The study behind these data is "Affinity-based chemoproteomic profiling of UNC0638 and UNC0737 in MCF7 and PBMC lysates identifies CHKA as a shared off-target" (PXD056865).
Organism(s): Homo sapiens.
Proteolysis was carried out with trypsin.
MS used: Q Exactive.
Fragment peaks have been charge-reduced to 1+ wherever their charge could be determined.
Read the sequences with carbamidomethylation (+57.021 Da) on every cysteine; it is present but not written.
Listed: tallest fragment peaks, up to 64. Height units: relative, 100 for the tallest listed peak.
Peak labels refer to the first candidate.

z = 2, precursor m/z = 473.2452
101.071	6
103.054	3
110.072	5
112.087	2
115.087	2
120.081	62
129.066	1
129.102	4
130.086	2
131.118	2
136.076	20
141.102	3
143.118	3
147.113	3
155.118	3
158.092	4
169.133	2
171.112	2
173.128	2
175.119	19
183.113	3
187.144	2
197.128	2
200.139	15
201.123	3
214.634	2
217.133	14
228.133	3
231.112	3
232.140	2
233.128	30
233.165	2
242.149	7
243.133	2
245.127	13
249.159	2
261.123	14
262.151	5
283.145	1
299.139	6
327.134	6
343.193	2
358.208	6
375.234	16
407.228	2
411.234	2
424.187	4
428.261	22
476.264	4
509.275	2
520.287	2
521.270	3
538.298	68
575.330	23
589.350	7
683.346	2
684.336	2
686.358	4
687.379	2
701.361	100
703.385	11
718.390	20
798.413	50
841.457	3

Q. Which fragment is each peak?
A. 112.087 is imm(R-NH3), 120.081 is imm(F), 136.076 is imm(Y), 158.092 is y1-NH3, 173.128 is int. LS-CO, 175.119 is y1, 183.113 is int. LS-H2O, 201.123 is int. LS, 217.133 is a2, 233.128 is int. PY-CO, 245.127 is b2, 261.123 is int. PY, 262.151 is y2, 299.139 is int. YY-CO, 327.134 is int. YY, 358.208 is y3-NH3, 375.234 is y3, 424.187 is int. PYY, 520.287 is y4-H2O, 521.270 is y4-NH3, 538.298 is y4, 683.346 is y5-H2O, 684.336 is b5, 701.361 is y5, 798.413 is y6

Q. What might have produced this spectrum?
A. FPYYLSR
How sure: 99%
Could also be: none in contention

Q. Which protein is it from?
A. Zinc finger protein 579 (ZNF579, Q8NAF0), residues 55 to 61.